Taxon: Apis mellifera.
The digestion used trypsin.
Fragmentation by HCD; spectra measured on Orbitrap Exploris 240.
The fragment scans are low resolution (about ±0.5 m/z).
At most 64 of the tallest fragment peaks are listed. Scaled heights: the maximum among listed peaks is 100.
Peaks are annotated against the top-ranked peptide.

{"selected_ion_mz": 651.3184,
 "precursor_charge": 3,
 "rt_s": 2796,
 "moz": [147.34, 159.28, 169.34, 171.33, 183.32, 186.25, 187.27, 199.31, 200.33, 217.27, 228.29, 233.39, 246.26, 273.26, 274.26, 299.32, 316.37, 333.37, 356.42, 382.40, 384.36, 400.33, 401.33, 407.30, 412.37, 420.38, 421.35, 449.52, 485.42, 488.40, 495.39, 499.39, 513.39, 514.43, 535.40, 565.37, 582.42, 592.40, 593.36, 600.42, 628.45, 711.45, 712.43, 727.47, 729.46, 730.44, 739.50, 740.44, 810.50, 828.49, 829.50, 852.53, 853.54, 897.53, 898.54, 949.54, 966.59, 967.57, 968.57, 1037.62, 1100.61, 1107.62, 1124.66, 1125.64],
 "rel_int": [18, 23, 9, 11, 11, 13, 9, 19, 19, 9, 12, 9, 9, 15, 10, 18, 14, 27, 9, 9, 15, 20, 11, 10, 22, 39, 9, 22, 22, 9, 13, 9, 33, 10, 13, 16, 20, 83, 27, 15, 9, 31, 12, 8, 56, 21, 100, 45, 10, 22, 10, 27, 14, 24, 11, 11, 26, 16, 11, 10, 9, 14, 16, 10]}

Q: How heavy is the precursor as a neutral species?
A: Computed: 1950.933 Da. Method: (m/z − 1.00728) × 3.

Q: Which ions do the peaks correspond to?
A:
m/z 147.34: y1 +K
m/z 333.37: y2 +W
m/z 420.38: y3 +S
m/z 535.40: y4 +D
m/z 592.40: y5 +G
m/z 739.50: y6 +F
m/z 852.53: y7 +L
m/z 966.59: y8 +N
m/z 1037.62: y9 +A
m/z 1124.66: y10 +S
m/z 199.31: b2 +TP
m/z 400.33: b5 +SGG
m/z 513.39: b6 +I
m/z 600.42: b7 +S
m/z 729.46: b8 +E
m/z 828.49: b9 +V
m/z 1100.61: b12 +SAN
m/z 949.54: y8-NH3
m/z 1107.62: y10-NH3
m/z 495.39: b6-H2O
m/z 582.42: b7-H2O
m/z 897.53: b10-H2O
m/z 449.52: b10-H2O 2+
m/z 711.45: b8-H2O or y13-H2O 2+
m/z 810.50: b17 2+ or b9-H2O
m/z 159.28: immonium W
m/z 421.35: y3 M+1
m/z 514.43: b6 M+1
m/z 593.36: y5 M+1
m/z 730.44: b8 M+1
m/z 740.44: y6 M+1
m/z 829.50: b9 M+1
m/z 853.54: y7 M+1
m/z 898.54: b10-H2O M+1
m/z 967.57: y8 M+1
m/z 1125.64: y10 M+1

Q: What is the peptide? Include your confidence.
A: TPSGGISEVSANLFGDSWK
Estimated confidence: 99%
Next best: nothing close